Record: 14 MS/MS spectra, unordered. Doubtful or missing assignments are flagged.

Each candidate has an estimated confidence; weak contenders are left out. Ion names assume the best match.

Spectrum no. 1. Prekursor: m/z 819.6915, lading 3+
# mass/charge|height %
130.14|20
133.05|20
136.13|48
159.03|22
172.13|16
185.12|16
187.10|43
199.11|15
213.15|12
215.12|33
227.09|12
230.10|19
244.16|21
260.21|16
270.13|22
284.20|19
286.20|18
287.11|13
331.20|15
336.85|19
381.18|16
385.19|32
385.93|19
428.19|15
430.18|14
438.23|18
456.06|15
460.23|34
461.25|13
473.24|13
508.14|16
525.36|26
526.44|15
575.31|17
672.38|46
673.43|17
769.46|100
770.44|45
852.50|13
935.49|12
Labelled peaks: none
Interpretation: no reliable match

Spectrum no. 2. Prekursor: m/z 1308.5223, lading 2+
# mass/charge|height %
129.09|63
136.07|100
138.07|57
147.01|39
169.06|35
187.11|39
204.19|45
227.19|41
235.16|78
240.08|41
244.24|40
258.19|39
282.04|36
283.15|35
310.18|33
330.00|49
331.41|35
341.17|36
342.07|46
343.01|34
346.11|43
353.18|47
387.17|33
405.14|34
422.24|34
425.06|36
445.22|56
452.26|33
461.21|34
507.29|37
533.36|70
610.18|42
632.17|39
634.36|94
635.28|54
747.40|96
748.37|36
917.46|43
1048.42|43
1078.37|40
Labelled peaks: none
Interpretation: no confident match

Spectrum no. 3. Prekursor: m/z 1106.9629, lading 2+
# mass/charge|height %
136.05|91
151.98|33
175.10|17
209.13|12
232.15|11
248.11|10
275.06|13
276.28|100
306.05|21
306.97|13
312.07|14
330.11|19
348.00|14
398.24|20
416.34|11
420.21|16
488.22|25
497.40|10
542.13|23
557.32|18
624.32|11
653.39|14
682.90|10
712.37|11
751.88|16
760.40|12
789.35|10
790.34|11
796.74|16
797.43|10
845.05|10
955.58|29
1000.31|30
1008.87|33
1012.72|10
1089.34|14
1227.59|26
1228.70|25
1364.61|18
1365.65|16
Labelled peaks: none
Interpretation: unidentified

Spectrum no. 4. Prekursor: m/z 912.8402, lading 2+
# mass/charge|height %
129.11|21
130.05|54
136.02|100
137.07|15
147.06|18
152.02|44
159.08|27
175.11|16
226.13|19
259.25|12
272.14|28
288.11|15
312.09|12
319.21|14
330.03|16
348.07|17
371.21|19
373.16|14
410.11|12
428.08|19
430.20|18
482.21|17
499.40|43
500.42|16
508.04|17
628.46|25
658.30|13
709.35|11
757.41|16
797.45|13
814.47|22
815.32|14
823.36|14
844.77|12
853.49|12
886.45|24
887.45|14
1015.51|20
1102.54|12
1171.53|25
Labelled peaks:
y1 +K: 147.06
y4 +PVR: 499.40
y5 +E: 628.46
y6 +E: 757.41
y7 +E: 886.45
y8 +E: 1015.51
y9 +S: 1102.54
y1-H2O: 129.11
y1-NH3: 130.05
y4-NH3: 482.21
y10-H3PO4: 1171.53
b3-H3PO4: 272.14
immonium W: 159.08
y4 iso1: 500.42
y7 iso1: 887.45
Interpretation: SS(ph)DWS(ph)SEEEEPVRK [tentative, 40%]; else S(ph)SDWS(ph)SEEEEPVRK [doubtful, 35%]; else SS(ph)DWSS(ph)EEEEPVRK [doubtful, 10%]; else S(ph)SDWSS(ph)EEEEPVRK [doubtful, 10%]
Localization is not certain.
Protein: Atlastin-1 (Atl1, Q8BH66)

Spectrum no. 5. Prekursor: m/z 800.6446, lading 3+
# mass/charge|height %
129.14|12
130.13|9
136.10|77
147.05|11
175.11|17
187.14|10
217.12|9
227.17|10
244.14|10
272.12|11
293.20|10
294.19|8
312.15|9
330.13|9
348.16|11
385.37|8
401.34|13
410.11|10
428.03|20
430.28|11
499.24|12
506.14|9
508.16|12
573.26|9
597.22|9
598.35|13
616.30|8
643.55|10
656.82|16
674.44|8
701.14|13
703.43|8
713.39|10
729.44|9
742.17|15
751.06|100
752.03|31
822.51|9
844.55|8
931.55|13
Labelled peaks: none
Interpretation: no peptide assigned

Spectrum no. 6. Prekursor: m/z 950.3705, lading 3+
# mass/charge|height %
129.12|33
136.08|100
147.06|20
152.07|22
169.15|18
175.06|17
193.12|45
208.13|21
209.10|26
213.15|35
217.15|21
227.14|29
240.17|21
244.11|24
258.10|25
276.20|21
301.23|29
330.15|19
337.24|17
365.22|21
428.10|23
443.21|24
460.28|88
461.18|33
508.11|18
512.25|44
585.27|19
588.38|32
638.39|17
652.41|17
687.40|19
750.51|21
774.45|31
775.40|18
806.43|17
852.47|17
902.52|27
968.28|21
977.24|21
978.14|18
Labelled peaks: none
Interpretation: unidentified

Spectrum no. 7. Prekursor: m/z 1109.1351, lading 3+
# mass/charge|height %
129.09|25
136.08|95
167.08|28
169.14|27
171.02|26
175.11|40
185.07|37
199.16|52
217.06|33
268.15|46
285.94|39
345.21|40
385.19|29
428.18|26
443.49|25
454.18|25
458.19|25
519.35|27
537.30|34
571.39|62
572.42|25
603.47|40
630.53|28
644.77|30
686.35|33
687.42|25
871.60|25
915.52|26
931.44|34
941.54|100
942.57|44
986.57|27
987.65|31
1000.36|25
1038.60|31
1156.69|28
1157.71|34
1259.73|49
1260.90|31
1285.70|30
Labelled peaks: none
Interpretation: unidentified

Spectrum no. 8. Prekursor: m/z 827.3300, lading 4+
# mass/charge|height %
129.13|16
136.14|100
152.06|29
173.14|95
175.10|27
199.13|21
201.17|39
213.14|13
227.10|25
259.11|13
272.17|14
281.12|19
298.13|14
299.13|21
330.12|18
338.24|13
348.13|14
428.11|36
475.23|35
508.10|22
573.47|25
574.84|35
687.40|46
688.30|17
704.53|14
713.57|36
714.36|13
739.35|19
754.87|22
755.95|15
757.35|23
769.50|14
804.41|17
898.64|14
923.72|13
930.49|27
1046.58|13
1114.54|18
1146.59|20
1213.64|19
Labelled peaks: none
Interpretation: none found

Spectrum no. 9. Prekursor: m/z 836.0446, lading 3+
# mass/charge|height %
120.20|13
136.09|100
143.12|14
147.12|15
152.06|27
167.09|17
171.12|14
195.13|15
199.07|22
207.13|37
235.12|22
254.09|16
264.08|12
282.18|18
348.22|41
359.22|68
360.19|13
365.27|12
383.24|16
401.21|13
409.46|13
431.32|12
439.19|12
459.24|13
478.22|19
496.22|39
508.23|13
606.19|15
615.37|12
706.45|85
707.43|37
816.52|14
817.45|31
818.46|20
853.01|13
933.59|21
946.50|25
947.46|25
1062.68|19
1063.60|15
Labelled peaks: none
Interpretation: no peptide assigned

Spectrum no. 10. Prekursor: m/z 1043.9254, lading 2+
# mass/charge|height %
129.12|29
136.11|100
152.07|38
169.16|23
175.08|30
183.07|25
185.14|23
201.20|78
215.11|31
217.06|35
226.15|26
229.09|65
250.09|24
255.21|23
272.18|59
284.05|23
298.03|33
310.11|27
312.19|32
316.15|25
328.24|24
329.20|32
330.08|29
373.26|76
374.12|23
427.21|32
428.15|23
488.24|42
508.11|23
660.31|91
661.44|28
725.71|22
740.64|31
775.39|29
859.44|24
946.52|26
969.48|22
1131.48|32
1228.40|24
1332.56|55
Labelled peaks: none
Interpretation: not identified

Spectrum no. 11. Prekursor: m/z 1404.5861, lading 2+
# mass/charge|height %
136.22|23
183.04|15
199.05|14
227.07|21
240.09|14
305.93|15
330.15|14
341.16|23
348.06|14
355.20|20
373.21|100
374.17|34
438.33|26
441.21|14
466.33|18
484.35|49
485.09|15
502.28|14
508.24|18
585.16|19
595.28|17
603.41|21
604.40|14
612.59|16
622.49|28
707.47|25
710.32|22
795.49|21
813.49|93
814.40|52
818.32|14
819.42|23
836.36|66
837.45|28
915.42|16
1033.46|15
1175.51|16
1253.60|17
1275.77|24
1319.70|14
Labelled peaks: none
Interpretation: no reliable match

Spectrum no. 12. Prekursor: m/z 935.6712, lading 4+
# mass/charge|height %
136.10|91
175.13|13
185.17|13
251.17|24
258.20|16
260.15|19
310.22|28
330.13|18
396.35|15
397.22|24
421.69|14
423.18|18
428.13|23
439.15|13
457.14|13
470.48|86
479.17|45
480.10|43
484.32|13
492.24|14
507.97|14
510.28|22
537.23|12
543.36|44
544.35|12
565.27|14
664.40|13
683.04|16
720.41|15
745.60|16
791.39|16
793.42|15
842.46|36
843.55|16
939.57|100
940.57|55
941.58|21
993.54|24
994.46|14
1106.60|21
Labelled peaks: none
Interpretation: no peptide assigned

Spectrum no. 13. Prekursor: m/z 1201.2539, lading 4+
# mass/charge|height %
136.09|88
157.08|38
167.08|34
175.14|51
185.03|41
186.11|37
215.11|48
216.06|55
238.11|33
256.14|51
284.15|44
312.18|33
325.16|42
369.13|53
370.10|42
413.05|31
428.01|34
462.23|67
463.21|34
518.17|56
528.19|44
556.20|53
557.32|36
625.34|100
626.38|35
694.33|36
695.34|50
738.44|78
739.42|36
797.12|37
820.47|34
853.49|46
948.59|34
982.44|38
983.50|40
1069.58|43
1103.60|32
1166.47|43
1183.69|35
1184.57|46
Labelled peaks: none
Interpretation: not identified

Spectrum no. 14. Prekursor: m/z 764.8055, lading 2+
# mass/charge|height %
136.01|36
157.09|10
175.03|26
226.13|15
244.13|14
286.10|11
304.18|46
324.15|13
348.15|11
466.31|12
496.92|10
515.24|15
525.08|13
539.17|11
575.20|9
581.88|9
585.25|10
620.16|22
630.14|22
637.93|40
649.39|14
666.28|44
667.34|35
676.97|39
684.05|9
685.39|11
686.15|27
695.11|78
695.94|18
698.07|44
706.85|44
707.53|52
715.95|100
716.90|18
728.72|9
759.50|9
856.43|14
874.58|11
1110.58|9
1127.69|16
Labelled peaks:
y1 +R: 175.03
y2 +E: 304.18
y4 +RD: 575.20
b2 +RS(ph): 324.15
b9: 1110.58
y1-H2O: 157.09
y2-H2O: 286.10
y11-H3PO4^2: 637.93
b2-H3PO4: 226.13
b8-H3PO4: 856.43
b10-H3PO4: 1127.69
parent-H3PO4^2: 715.95
Interpretation: RS(ph)PSSEDDRDER [leaning, 70%]; else RSPSS(ph)EDDRDER [doubtful, 15%]; else RSPS(ph)SEDDRDER [doubtful, 10%]
Localization is not certain.
Protein: Katanin p80 WD40 repeat-containing subunit B1 (Katnb1, Q8BG40)

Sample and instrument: The biological material was derived from Mus musculus. MS used: Orbitrap Fusion Lumos. The fragment scans are low resolution (about ±0.5 m/z).